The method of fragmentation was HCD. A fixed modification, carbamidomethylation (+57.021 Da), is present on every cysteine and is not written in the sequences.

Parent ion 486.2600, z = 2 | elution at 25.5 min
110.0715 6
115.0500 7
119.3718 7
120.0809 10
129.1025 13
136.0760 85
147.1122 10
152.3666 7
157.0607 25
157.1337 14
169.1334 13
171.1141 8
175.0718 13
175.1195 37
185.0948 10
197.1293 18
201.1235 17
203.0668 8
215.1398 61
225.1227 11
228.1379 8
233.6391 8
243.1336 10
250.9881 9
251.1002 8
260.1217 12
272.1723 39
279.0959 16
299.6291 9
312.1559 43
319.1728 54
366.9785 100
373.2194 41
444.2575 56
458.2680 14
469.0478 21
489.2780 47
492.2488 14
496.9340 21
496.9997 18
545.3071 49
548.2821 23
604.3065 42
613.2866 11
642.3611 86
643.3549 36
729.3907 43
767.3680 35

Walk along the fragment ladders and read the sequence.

The precursor is at m/z 486.2600, its charge is 2+, and its neutral mass is 970.505 Da.

y series, C-terminal end first, starting from the mass of water plus a proton (19.018):
y1 175.1195: +156.1017 = R
y2 272.1723: +97.0528 = P
y3 373.2194: +101.0471 = T
y4 444.2575: +71.0381 = A
y5 545.3071: +101.0496 = T
y6 642.3611: +97.0540 = P
y7 729.3907: +87.0296 = S
Delta (MH+ - last y): 242.12 = a gap, perhaps E + L/I, or K + N

So far the sequence reads (242.12 Da)SPTATPR, with masses in place of the unread parts.

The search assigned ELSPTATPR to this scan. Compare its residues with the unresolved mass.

The gap of 242.12 is EL, calculated 242.127.
The whole peptide comes to 970.508 Da, against 970.505 measured.

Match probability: 0.99
Annotation: 642.3611 -> y6, 215.1398 -> a2, 444.2575 -> y4, 545.3071 -> y5, 729.3907 -> y7, 312.1559 -> b3-H2O, 373.2194 -> y3, 272.1723 -> y2, 175.1195 -> y1, 225.1227 -> b2-H2O, 243.1336 -> b2